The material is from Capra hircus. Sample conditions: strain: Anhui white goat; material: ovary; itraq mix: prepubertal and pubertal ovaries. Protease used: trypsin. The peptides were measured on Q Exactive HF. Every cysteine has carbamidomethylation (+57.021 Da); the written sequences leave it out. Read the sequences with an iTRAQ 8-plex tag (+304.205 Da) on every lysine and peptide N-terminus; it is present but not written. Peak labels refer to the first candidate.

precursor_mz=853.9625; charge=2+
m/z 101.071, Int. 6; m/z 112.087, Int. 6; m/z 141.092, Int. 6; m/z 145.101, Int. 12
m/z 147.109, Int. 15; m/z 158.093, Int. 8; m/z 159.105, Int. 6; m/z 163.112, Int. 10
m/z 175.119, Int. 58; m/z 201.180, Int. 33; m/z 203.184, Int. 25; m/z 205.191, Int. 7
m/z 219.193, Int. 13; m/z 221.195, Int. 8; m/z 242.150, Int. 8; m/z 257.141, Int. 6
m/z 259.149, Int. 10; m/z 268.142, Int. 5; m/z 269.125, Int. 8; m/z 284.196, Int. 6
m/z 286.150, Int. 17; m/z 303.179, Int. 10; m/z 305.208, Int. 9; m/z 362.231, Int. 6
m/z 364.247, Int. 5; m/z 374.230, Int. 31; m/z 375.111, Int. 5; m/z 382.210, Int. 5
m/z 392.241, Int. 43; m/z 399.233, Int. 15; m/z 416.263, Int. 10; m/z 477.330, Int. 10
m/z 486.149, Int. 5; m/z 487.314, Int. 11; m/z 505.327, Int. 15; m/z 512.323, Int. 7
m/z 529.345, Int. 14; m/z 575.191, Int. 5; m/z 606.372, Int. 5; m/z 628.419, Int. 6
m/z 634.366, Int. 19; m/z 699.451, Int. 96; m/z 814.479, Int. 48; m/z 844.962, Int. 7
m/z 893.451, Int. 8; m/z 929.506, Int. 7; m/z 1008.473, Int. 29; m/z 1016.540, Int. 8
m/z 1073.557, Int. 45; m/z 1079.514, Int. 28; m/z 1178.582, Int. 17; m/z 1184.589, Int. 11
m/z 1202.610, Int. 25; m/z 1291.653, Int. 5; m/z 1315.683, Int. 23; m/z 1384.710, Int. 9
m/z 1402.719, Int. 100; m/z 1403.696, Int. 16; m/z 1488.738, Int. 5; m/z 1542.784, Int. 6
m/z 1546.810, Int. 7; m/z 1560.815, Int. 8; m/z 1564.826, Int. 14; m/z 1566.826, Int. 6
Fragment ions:
175.119: y1
303.179: y2
416.263: y3
529.345: y4
628.419: y5
699.451: y6
814.479: y7
929.506: y8
1016.540: y9
1073.557: y10
1202.610: y11
1315.683: y12
392.241: b1
505.327: b2
634.366: b3
893.451: b6
1008.473: b7
1079.514: b8
1178.582: b9
1291.653: b10
158.093: y1-NH3
286.150: y2-NH3
399.233: y3-NH3
512.323: y4-NH3
1184.589: y11-H2O
487.314: b2-H2O
364.247: a1
477.330: a2
606.372: a3
844.962: precursor-H2O++
242.150: int LQ
284.196: int AVL
375.111: int GSDD
101.071: imm Q
112.087: imm R-NH3
Top candidate: SLEGSDDAVLLQR
Chance of being right: 0.99
Mods: only the fixed ones; Formula: C65[13C]7H123N20[15N]O26; Precursor error: -2.9 ppm; Matched intensity: 62%; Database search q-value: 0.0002; Protein match: Dystrophin (A0A452EP28); Taxon: Capra hircus; Order not fixed by the main ion series: none